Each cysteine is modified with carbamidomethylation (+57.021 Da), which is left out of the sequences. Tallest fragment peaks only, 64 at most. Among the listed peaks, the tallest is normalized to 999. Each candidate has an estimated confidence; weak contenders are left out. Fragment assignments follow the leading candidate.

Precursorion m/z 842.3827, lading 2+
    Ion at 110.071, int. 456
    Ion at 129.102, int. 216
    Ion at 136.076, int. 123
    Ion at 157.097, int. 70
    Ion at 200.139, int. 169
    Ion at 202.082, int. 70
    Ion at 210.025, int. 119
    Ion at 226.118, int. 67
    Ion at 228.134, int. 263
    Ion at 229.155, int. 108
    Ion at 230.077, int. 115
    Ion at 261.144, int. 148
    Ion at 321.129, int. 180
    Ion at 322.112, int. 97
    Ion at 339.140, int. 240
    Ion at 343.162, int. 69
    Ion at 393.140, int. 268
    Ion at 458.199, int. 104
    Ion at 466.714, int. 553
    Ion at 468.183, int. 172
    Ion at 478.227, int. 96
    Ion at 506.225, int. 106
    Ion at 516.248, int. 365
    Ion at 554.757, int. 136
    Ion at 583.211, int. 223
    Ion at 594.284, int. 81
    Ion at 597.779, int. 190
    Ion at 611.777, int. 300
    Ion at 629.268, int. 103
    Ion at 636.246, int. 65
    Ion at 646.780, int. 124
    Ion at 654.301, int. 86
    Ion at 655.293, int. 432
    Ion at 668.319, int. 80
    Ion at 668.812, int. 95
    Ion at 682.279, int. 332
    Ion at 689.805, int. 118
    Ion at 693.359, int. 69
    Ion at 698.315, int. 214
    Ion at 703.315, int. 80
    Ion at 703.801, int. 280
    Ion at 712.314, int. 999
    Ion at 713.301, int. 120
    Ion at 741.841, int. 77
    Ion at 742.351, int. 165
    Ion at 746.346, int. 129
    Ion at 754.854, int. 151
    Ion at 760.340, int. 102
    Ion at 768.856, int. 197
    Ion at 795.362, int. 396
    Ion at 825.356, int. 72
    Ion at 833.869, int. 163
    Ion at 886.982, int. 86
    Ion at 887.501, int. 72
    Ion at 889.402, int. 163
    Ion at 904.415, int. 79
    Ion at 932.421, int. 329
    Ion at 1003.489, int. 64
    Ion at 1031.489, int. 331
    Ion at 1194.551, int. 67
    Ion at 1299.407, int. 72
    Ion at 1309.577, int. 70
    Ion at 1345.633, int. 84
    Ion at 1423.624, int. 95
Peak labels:
m/z 261.144: y2 +IE
m/z 889.402: y7
m/z 1345.633: y11
m/z 741.841: y12++ +H
m/z 202.082: b2 +SN
m/z 339.140: b3 +H
m/z 468.183: b4 +E
m/z 583.211: b5 +D
m/z 682.279: b6 +V
m/z 795.362: b7 +I
m/z 932.421: b8 +H
m/z 466.714: b8++
m/z 1031.489: b9 +V
m/z 516.248: b9++
m/z 1194.551: b10 +Y
m/z 597.779: b10++
m/z 1309.577: b11 +D
m/z 655.293: b11++
m/z 1423.624: b12 +N
m/z 712.314: b12++
m/z 768.856: b13++ +I
m/z 636.246: y5-NH3
m/z 321.129: b3-H2O
m/z 322.112: b3-NH3
m/z 458.199: b8-NH3++
m/z 646.780: b11-NH3++
m/z 703.315: b12-H2O++
m/z 703.801: b12-NH3++
m/z 760.340: b13-NH3++
m/z 1003.489: a9
m/z 833.869: precursor-NH3++
m/z 200.139: int(NI-CO)
m/z 228.134: int(NI)
m/z 230.077: int(DN)
m/z 343.162: int(DNI)
m/z 393.140: int(YDN)
m/z 506.225: int(YDNI)
m/z 110.071: imm H
m/z 136.076: imm Y
First choice: SNHEDVIHVYDNIE - 0.99
Mods: none; Formula: C72H106N20O27; Calculated mass: 1682.7536 Da; Share of listed intensity explained: 74%; Backbone bonds with an ion: 12 of 13; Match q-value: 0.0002; Precursor neutral mass: 1682.751 Da; Order not shown by the fragments: S1-N2

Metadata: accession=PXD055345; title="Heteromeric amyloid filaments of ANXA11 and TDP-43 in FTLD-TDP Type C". Derived from Homo sapiens. Protein digestion was performed with chymotrypsin. Data were collected with HCD fragmentation on Q Exactive Plus.